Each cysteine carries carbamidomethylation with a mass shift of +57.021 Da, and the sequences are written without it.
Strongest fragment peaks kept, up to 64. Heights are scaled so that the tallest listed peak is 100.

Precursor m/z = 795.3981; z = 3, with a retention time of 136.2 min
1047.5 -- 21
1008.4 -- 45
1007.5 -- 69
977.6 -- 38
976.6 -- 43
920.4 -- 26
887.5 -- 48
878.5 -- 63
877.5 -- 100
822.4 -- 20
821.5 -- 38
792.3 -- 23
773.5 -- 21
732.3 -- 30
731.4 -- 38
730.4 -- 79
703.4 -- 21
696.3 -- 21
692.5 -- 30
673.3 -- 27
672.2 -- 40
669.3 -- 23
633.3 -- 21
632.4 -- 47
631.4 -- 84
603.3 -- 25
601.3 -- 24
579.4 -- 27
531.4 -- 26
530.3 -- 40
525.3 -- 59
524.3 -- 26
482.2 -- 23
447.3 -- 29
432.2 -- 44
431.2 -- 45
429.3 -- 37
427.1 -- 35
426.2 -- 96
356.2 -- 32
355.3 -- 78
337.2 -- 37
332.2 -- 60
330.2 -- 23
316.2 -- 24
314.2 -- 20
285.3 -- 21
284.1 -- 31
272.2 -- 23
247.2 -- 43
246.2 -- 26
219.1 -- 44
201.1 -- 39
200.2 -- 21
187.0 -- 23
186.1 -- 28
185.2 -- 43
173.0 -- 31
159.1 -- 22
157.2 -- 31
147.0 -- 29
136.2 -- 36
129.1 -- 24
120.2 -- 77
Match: QATAAVMVSM[+15.9949]DDTAVFVTVVGQK
How sure: tentative
Close rivals: QATAAVM[+15.9949]VSMDDTAVFVTVVGQK [tentative]
The site of the modification is ambiguous.
Fragment annotation for the first candidate:
120.2  Imm-F
129.1  y1-H2O
147.0  y1
284.1  b3-NH3
314.2  y3-H2O
316.2  y6^2
332.2  y3
431.2  y4
524.3  b6-H2O or y10^2
530.3  y5
631.4  y6
669.3  b13^2
730.4  y7
731.4  y7 13C
877.5  y8
878.5  y8 13C
976.6  y9
1007.5  y19^2
1047.5  y10

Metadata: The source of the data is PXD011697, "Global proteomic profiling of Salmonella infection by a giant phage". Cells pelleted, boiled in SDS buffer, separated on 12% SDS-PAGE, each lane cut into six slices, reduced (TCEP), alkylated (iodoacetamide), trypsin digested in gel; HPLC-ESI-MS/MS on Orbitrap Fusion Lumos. Sample details: organism: Salmonella enterica serovar Typhimurium; material: cells; medium: M9CA medium with glucose. Protein digestion was performed with trypsin. These spectra were measured on Orbitrap Fusion Lumos. Expect fragment mass errors of up to 0.5 m/z.